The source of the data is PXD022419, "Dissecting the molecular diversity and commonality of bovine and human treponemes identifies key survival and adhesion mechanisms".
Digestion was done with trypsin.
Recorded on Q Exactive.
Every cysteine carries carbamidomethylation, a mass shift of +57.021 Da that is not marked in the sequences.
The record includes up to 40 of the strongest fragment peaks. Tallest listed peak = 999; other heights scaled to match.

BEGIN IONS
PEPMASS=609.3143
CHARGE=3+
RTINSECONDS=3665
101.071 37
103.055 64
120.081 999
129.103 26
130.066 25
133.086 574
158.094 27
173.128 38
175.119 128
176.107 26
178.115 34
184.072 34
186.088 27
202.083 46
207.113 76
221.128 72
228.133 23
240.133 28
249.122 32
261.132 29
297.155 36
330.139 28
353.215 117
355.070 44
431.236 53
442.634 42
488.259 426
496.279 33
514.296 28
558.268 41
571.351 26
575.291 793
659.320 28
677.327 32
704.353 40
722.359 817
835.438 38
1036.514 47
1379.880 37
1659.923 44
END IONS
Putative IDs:
1. FTSNLGGLGGSIFSGGQAR, 99%
Modifications: none | Elemental formula: C79H124N24O26 | Mass error: +5.0 ppm | Precursor neutral mass: 1824.921 Da | Stretches of unproven order: F1-T2, S3-G7, G9-S11, G16-A18
Peak assignments:
mz,ion
175.119,y1
431.236,y4
488.259,y5
575.291,y6
722.359,y7
835.438,y8
1036.514,y11
249.122,b2
677.327,b7
158.094,y1-NH3
558.268,y6-NH3
704.353,y7-H2O
659.320,b7-H2O
221.128,a2
184.072,internal SN-H2O
186.088,internal GQ
202.083,internal SN
228.133,internal NL
330.139,internal SGGQ
101.071,Imm-Q
120.081,Imm-F